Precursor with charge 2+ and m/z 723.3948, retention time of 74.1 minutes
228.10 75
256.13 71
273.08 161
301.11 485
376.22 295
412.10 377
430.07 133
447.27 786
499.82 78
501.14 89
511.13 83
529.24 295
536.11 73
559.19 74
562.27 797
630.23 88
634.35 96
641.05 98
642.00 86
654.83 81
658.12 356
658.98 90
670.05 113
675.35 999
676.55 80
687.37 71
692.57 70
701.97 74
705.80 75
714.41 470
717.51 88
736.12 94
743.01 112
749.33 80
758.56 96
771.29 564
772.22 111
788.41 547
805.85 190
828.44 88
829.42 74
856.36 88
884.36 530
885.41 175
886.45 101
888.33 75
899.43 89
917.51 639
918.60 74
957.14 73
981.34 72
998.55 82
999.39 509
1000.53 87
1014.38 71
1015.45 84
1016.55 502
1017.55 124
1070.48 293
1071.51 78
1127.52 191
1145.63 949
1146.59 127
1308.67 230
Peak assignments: [(376.22, "y1 +K[+229.1629]"), (447.27, "y2 +A"), (562.27, "y3 +D"), (675.35, "y4 +L"), (788.41, "y5 +I"), (917.51, "y6 +E"), (1016.55, "y7 +V"), (1145.63, "y8 +E"), (1308.67, "y9 +Y"), (654.83, "y9^2"), (301.11, "b2 +HY"), (430.07, "b3 +E"), (529.24, "b4 +V"), (658.12, "b5 +E"), (771.29, "b6 +I"), (884.36, "b7 +L"), (999.39, "b8 +D"), (1070.48, "b9 +A"), (899.43, "y6-H2O"), (998.55, "y7-H2O"), (499.82, "y7-H2O^2"), (1127.52, "y8-H2O"), (412.10, "b3-H2O"), (511.13, "b4-H2O"), (981.34, "b8-H2O"), (273.08, "a2"), (501.14, "a4"), (630.23, "a5"), (856.36, "a7"), (714.41, "parent-H2O^2"), (658.98, "b5 13C"), (676.55, "y4 13C"), (772.22, "b6 13C"), (885.41, "b7 13C"), (918.60, "y6 13C"), (1000.53, "b8 13C"), (1017.55, "y7 13C"), (1071.51, "b9 13C"), (1146.59, "y8 13C")]
Proposed peptides: {"HYEVEILDAK[+229.1629]": "99%"}
Elemental formula: C63[13C]4H105N14[15N]O20
Precursor mass error: -1.0 ppm
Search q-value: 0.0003
Protein: Very-long-chain enoyl-CoA reductase (TECR, Q9NZ01)
Protein positions: 3-12
Precursor neutral mass: 1444.775 Da

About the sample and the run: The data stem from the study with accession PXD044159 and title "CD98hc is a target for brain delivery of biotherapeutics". The material is from Homo sapiens. Protease for the digest: trypsin. Data were collected with CID fragmentation on Orbitrap Fusion. Fragment masses are of low resolution, good to about 0.5 m/z.